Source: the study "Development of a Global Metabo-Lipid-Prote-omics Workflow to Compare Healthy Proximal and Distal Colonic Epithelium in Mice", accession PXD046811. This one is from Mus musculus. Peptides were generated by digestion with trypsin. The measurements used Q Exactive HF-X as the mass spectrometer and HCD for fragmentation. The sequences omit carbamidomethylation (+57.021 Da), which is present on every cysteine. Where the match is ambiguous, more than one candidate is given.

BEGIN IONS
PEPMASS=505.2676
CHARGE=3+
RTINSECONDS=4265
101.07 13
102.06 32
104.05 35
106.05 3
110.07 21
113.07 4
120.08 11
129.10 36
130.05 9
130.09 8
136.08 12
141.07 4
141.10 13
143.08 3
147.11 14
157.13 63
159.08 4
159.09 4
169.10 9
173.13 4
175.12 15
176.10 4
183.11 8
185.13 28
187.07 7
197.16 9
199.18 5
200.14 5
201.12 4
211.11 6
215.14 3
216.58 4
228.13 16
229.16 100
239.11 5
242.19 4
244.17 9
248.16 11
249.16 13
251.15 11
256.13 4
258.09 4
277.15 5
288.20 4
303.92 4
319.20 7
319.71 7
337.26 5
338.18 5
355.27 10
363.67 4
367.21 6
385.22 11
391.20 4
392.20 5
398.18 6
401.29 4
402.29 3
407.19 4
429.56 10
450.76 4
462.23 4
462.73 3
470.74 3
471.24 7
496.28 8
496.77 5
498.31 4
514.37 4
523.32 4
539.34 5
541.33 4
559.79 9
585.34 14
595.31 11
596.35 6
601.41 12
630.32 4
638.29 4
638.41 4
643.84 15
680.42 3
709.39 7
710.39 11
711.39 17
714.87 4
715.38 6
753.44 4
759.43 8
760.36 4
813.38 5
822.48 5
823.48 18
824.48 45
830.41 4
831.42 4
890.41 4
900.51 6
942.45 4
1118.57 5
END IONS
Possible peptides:
1. INPASMFDVHVKR: 0.90
Mods: none
Chemical formula: C67H108N20O18S
Calculated mass: 1512.7871 Da
Precursor error: -4.1 ppm
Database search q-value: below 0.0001
Protein: Glycogen phosphorylase, brain form (Pygb, Q8CI94)
Location: 558-570
Species: Mus musculus
Precursor neutral mass: 1512.781 Da
Residues the ladder does not order: I1-N2, S5-M6, V11-K12
Assigned peaks:
m/z 104.05: immonium M
m/z 110.07: immonium H
m/z 120.08: immonium F
m/z 175.12: y_1
m/z 200.14: a_2
m/z 211.11: b_2-17
m/z 228.13: b_2
m/z 319.71: y_5^2+
m/z 402.29: y_3
m/z 429.56: y_11^3+
m/z 450.76: y_7^2+
m/z 539.34: y_4
m/z 559.79: y_9^2+
m/z 595.31: y_10^2+
m/z 638.41: y_5
m/z 643.84: y_11^2+
m/z 753.44: y_6
m/z 900.51: y_7
m/z 1118.57: y_9
Another precursor seems to contribute: KLLEGEESRLESGMQNMSIHTK [z=5] - y_1 147.11, b_2 242.19, y_2 248.16, b_3 355.27, y_3 385.22, b_5 541.33, y_5 585.34